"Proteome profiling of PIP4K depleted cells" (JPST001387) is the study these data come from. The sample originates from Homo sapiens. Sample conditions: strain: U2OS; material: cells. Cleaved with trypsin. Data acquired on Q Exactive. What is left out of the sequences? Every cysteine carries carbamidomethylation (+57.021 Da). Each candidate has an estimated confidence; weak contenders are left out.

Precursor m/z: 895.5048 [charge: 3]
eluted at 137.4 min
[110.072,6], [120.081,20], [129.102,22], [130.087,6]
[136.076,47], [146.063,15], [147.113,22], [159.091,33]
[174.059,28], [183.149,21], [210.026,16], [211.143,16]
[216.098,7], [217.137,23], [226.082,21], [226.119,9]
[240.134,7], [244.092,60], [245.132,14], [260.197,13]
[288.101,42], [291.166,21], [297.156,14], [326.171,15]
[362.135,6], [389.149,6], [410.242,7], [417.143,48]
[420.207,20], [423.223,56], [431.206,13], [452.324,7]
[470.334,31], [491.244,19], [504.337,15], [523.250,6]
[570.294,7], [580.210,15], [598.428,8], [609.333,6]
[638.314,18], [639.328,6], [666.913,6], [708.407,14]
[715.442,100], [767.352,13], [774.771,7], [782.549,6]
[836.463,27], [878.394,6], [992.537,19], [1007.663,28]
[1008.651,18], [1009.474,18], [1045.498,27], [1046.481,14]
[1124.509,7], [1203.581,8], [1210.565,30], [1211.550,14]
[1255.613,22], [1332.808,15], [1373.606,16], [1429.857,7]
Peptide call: MIWWANKDPLPPLDPQAIKPILK (prob. 99%)
PTMs: none
Theoretical neutral mass: 2683.4924 Da
Matched intensity: 43%
Bond coverage: 11 of 22
Neutral mass: 2683.493 Da
Residues whose order the peaks leave open: M1-I2, W4-D8, P9-L10, P12-D14, P15-Q16, A17-I18, P20-I21
Explained peaks:
y1 147.11
y2 260.20
y4 470.33
y5 598.43
y7 782.55
y9 1007.66
y9²⁺ 504.34
y12 1332.81
y12²⁺ 666.91
y13 1429.86
y13²⁺ 715.44
b2 245.13
b3 431.21
b8 1045.50
b8²⁺ 523.25
b10 1255.61
y1-H2O 129.10
y1-NH3 130.09
y4-H2O 452.32
a2 217.14
PQA internal 297.16
DPL internal 326.17
PQAI internal 410.24
DPLP internal 423.22
immonium W 159.09